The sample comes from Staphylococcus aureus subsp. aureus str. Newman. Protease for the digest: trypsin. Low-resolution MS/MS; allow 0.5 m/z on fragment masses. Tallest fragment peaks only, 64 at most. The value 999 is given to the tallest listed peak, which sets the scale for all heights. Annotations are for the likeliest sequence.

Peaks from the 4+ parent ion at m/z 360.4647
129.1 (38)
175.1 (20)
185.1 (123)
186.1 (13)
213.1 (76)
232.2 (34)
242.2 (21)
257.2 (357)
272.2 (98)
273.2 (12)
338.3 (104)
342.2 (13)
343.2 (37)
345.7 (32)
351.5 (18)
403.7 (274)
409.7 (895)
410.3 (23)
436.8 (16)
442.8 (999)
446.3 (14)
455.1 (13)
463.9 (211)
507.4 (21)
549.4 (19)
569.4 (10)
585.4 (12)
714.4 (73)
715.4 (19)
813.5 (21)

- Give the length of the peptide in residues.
  Length: 12 residues.

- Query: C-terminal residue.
  R, that is, arginine.

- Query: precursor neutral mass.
  Multiplying (m/z − 1.00728) by 4 gives a neutral mass of 1437.830 Da.

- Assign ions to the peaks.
  a2 185.1
b2 213.1
y4(2+) 257.2
y2 272.2
y10-18(3+) 403.7
y10(3+) 409.7
y11(3+) 442.8
b8(2+) 463.9

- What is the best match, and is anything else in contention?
  LVENIKNDLKPR
How sure: 0.95
Alternatives: LVENIKNDIKPR, 0.05
I/L variants: identical fragment masses.

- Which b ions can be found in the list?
  b2 and b8.

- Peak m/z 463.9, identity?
  It is b8(2+) at m/z 463.9: the first 8 residues (LVENIKND), charge 2+.

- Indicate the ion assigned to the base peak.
  m/z 442.8 corresponds to y11(3+), i.e. the last 11 residues (VENIKNDLKPR), charge 3+.

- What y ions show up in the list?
  y2, y4, y10 and y11.